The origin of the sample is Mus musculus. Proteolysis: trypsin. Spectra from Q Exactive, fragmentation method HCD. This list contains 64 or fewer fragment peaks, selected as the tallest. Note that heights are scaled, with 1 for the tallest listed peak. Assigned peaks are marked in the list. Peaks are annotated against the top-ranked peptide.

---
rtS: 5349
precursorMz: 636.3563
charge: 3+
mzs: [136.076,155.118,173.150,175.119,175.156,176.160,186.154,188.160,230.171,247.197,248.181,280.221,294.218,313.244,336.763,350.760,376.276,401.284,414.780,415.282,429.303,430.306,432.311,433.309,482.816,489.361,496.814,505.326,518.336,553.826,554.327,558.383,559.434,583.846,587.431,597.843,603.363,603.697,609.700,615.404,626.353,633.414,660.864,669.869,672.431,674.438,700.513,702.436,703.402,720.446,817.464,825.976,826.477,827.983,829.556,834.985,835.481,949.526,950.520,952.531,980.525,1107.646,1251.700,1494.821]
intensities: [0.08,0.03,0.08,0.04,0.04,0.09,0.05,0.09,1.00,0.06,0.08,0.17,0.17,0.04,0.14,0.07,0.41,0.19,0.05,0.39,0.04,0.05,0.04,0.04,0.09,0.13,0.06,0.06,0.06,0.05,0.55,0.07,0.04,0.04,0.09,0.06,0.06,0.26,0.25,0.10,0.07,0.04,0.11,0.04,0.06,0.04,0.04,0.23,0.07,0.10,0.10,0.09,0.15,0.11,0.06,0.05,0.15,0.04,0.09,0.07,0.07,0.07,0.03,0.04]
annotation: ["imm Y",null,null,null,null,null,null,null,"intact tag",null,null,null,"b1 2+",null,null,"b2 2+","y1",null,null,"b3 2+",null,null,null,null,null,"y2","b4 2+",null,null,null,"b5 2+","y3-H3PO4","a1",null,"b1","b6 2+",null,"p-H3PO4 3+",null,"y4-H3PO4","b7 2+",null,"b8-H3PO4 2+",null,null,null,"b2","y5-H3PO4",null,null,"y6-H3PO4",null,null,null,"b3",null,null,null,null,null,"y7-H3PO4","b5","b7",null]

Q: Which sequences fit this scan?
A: (+229.16)-K(+229.16)LEYDSGS(+79.97)LK(+229.16) (prob. 99%)

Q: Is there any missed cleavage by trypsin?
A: Count: 1. Location: after K1.

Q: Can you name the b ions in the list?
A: b1, b2, b3, b4, b5, b6 and b7.

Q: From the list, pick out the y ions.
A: y1 and y2.

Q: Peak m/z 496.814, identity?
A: The peak at m/z 496.814 is b4 2+: the first 4 residues (KLEY), charge 2+.